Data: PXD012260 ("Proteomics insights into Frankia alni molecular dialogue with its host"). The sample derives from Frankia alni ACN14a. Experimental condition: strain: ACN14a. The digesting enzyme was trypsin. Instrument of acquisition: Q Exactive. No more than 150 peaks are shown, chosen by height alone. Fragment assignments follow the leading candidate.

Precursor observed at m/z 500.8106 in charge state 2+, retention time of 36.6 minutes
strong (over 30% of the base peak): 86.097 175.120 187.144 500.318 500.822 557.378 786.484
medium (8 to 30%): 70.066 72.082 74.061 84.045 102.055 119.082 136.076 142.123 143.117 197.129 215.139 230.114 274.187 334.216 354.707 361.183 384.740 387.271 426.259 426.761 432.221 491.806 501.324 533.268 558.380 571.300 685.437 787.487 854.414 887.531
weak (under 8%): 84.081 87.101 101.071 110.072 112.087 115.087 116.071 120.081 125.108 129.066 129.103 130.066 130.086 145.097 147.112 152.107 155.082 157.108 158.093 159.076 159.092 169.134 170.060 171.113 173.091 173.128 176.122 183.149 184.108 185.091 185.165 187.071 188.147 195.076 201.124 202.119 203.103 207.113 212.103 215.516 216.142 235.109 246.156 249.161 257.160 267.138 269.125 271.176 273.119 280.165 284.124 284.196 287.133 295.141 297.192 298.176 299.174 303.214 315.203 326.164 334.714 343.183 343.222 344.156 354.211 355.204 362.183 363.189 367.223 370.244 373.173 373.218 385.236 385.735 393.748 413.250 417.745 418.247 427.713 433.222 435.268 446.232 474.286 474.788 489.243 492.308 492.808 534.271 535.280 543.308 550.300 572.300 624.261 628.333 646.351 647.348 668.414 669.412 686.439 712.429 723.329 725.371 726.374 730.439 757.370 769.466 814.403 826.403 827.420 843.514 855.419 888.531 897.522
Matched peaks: y1+ +R at 175.120, y2+ +V at 274.187, y3+ +I at 387.271, y5+ +GL at 557.378, y6+ +Q at 685.437, y6++ at 343.222, y7+ +T at 786.484, y7++ at 393.748, y8+ +T at 887.531, b2+ +LT at 215.139, y1-H2O+ at 157.108, y1-NH3+ at 158.093, y2-NH3+ at 257.160, y3-NH3+ at 370.244, y6-NH3+ at 668.414, y7-H2O++ at 384.740, y7-NH3++ at 385.236, y8-H2O++ at 435.268, b2-H2O+ at 197.129, b3-H2O+ at 298.176, a2+ at 187.144, parent-H2O++ at 491.806, int GL-CO at 143.117, int GL at 171.113, int TT-H2O at 185.091, int TQ-CO at 202.119, int TT at 203.103, int TQ-H2O at 212.103, int TQ at 230.114, int TQG-H2O at 269.125, int GLI at 284.196, int TQG at 287.133, int QGL at 299.174, imm. V at 72.082, imm. T at 74.061, imm. Q-NH3 at 84.045, imm. L/I at 86.097, imm. Q at 101.071, imm. R-NH3 at 112.087, imm. L/I M+1 at 87.101, y1+ M+1 at 176.122, a2+ M+1 at 188.147, b2+ M+1 at 216.142, y7-NH3++ M+1 at 385.735, parent-H2O++ M+1 at 492.308, parent-H2O++ M+2 at 492.808, y5+ M+1 at 558.380, y6-NH3+ M+1 at 669.412, y6+ M+1 at 686.439, y7+ M+1 at 787.487, y8+ M+1 at 888.531
Putative peptide: LTTQGLIVR
Conf.: 99%
Share of listed intensity explained: 54%
Backbone bonds with an ion: 7 of 8
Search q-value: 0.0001
From protein: Probable allantoicase (alc, Q0RQQ6)
Precursor neutral mass: 999.607 Da
Order not shown by the fragments: G5-L6
Likely also present: WRVEPGELTAADR (3+, m/z 500.59): y3+ at 361.183, y4+ at 432.221, y5+ at 533.268, b4+ at 571.300, y6+ at 646.351, b6+ at 725.371, b7+ at 854.414